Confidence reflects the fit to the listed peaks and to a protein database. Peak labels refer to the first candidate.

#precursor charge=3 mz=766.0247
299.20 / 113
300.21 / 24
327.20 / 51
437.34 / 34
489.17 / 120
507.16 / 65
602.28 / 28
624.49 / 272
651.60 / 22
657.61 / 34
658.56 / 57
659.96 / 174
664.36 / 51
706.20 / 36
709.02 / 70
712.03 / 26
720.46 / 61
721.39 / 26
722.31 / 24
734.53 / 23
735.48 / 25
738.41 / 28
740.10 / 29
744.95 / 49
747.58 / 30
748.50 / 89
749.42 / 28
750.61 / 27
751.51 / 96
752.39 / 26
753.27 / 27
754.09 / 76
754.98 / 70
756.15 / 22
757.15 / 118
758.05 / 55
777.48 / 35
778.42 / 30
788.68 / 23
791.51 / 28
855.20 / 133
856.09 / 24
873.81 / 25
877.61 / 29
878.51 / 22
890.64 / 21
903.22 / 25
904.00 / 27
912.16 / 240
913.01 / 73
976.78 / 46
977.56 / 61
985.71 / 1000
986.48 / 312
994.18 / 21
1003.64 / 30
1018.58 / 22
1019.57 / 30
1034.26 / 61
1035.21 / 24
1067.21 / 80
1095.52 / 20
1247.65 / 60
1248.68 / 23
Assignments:
  299.20 a2
  327.20 b2
  658.56 y12++
  709.02 y13++
  720.46 y6
  721.39 y6 M+1
  751.51 b5
  752.39 b5 M+1
  791.51 y7
  855.20 y15++
  912.16 y16++
  985.71 y17++
  994.18 b17++
  1067.21 y18++
Peptide: YYFNYETGSHNEAPLTVYK
Estimated probability: 99%
Other contenders: none
PTMs: none; Chemical formula: C107H146N24O33; Calculated monoisotopic mass: 2295.0484 Da; Precursor mass error: +1.7 ppm; Bond coverage: 10 of 18; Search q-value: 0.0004; Measured neutral mass: 2295.052 Da; Order taken from the database: G8-E12, P14-V17, Y18-K19

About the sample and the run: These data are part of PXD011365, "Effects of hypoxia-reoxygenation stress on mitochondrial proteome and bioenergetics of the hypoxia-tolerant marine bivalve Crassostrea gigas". The analysed material came from Magallana gigas. Conditions of this sample: material: gill mitochondria; extract: phosphoprotein-enriched mitochondrial proteins. Enzymatic digestion was performed using trypsin. The fragment scans are low resolution (about ±0.5 m/z).